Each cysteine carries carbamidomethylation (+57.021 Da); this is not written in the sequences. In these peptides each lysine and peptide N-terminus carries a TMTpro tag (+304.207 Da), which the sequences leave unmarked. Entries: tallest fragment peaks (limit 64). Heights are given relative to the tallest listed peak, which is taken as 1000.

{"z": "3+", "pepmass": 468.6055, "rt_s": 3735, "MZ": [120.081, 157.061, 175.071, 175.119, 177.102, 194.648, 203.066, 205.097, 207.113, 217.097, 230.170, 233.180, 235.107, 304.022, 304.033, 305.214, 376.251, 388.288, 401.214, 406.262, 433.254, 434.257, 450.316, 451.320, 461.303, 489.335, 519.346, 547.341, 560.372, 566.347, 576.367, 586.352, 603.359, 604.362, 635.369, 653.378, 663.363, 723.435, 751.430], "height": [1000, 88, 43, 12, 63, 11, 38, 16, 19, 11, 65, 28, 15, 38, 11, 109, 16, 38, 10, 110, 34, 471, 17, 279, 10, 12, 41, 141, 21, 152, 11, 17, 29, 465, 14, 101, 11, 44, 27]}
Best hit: EIGFSDK, probability 99%
Modifications: only the fixed ones | Precursor error: -0.5 ppm | Cleavages seen: 6 of 6 | From protein: Carbamoyl-phosphate synthase [ammonia], mitochondrial (Cps1, P07756) | Residues: 909-915 | Species: Rattus norvegicus | Neutral mass: 1402.795 Da
Peaks accounted for: 120.081 imm F | 434.257 b1 | 604.362 b3 | 451.320 y1 | 566.347 y2 | 547.341 b2 | 406.262 a1 | 305.214 intact tag | 653.378 y3 | 177.102 internal GF-CO | 723.435 a4 | 175.071 internal SD-CO | 519.346 a2 | 203.066 internal SD | 751.430 b4 | 207.113 internal FS-CO | 586.352 b3-H2O | 205.097 internal GF | 235.107 internal FS | 635.369 y3-H2O | 576.367 a3 | 217.097 internal FS-H2O

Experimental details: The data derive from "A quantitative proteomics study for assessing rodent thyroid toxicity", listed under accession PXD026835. Sample from Rattus norvegicus. Male Wistar rats were fed the direct thyroid toxicant propylthiouracil or the indirect toxicant phenytoin at two doses for 2 or 4 weeks, or 4 weeks plus 2 weeks recovery, with vehicle-diet controls, to study thyroid toxicity by multi-omics. Liver and thyroid proteomes were measured in TMTpro 16-plex mixes, each combining treatment groups, controls and a pooled reference. The runs here are the two fractions of one liver TMT mix. Sample conditions: strain: Wistar (RjHan:WI), male; material: liver; fraction: 2. Digestion enzyme: trypsin. Instrument = Q Exactive HF; fragmentation = HCD.